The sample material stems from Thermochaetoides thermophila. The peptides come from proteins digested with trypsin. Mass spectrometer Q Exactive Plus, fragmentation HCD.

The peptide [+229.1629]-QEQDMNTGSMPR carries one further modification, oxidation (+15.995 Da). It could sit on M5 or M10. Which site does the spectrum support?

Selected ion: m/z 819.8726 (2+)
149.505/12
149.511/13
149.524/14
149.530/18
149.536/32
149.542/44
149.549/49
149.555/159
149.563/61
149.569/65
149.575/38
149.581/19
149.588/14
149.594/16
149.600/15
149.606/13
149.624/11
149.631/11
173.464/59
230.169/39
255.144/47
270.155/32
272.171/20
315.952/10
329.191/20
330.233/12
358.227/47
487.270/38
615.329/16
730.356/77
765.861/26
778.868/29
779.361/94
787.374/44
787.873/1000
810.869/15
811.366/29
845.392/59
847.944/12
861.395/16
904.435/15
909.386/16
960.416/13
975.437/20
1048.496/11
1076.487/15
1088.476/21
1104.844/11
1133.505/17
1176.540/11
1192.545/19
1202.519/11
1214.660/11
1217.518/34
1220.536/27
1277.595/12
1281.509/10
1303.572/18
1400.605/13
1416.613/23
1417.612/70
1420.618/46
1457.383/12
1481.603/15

M10 bears the modification, and the peptide is [+229.1629]-QEQDMNTGSM[+15.9949]PR. For b(6) at 975.437, b(8) at 1133.505 and b(9) at 1220.536, M10 gives a match and placement on M5 gives none.

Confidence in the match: 99%
Annotated peaks: 787.873 p-CH4SO(2+) | 730.356 b(4) | 845.392 y(8)-CH4SO | 358.227 b(1) | 255.144 y(2)-NH3 | 230.169 intact tag | 487.270 b(2) | 1217.518 y(11)-CH4SO | 811.366 p-NH3(2+) | 1220.536 b(9) | 1088.476 y(10)-CH4SO | 272.171 y(2) | 975.437 b(6) | 1192.545 a(9) | 1303.572 b(10)-CH4SO | 1133.505 b(8) | 861.395 b(5) | 909.386 y(8) | 615.329 b(3) | 810.869 p-H2O(2+) | 1076.487 b(7) | 960.416 y(9)-CH4SO | 330.233 a(1) | 1048.496 a(7) | 1202.519 b(9)-H2O | 1281.509 y(11)